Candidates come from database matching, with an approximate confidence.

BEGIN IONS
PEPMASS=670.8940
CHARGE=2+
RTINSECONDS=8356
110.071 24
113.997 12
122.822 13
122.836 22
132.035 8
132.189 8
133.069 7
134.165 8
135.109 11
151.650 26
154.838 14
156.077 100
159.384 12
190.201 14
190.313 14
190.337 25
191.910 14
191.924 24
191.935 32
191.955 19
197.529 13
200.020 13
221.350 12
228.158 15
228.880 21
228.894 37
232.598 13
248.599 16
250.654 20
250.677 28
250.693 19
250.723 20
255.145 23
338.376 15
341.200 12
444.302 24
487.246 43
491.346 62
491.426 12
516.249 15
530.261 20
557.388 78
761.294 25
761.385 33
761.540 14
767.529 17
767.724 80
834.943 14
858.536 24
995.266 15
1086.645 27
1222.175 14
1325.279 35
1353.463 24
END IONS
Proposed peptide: [TMT6plex]-TLIPGFIDVH
Match confidence: firm
Not ruled out: none close
Modifications: a TMT 6/10/11-plex tag on the N-terminus
Chemical formula: C61[13C]4H102N13[15N]O16
Explained intensity: 25%
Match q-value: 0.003
Neutral mass: 1339.773 Da
Termini: one end was not made by the enzyme
Peaks accounted for: y1 = 156.077, b3 = 557.388, b8 = 1086.645, immonium H = 110.071, b6 = 858.536, b2 = 444.302, y2 = 255.145, int(PGFID) = 530.261

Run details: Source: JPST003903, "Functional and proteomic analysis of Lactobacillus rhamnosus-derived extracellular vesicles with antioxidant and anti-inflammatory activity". Species sampled: Lacticaseibacillus rhamnosus. Sample conditions: strain: BS-Pro-8 (KCTC 15876BP); material: bacterial vesicles (extracellular vesicles and cell-derived vesicles, pooled); method: TMT 6-plex, nano-LC C18, Orbitrap Exploris 480; tmt channels: extracellular vesicles and cell-derived vesicles. Cleavage enzyme: trypsin. Precursor fragmentation: HCD.